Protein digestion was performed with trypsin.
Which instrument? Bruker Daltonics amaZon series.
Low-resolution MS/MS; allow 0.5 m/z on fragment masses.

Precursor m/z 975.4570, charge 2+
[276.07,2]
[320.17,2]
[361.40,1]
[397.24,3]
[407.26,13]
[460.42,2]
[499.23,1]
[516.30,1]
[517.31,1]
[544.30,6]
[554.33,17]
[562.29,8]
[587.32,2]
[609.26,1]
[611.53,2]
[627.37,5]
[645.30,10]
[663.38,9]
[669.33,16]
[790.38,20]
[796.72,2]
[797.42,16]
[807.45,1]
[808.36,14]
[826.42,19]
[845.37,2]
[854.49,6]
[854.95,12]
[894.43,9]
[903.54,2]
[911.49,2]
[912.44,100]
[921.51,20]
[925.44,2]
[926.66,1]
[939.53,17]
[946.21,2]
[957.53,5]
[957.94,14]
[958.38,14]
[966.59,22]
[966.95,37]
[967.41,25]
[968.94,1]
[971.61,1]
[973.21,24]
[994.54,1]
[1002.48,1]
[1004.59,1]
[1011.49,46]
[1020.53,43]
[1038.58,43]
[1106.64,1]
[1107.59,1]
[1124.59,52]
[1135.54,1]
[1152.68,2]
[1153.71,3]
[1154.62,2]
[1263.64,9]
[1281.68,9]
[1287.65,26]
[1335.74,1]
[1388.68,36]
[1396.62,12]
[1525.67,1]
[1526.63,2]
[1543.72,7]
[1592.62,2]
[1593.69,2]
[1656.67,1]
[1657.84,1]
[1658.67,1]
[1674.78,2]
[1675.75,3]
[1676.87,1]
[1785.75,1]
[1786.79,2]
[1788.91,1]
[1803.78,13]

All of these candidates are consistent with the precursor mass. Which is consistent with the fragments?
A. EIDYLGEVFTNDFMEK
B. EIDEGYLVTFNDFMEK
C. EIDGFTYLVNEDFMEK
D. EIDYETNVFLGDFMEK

C - EIDGFTYLVNEDFMEK.

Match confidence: 0.99
Fragment matches: y2 276.07 | b4-H2O 397.24 | y3 407.26 | b5-H2O 544.30 | y4 554.33 | b5 562.29 | b6-H2O 645.30 | b6 663.38 | y5 669.33 | b7-H2O 808.36 | b7 826.42 | y14-H2O++ 845.37 | y14++ 854.49 | y7-H2O 894.43 | y7 912.44 | b8-H2O 921.51 | b8 939.53 | p-H2O++ 966.59 | p-NH3++ 967.41 | y8 1011.49 | b9-H2O 1020.53 | b9 1038.58 | y9 1124.59 | b10 1152.68 | b11-H2O 1263.64 | b11 1281.68 | y10 1287.65 | y11 1388.68 | b12 1396.62 | b13-NH3 1526.63 | b13 1543.72 | b14 1674.78 | b15 1803.78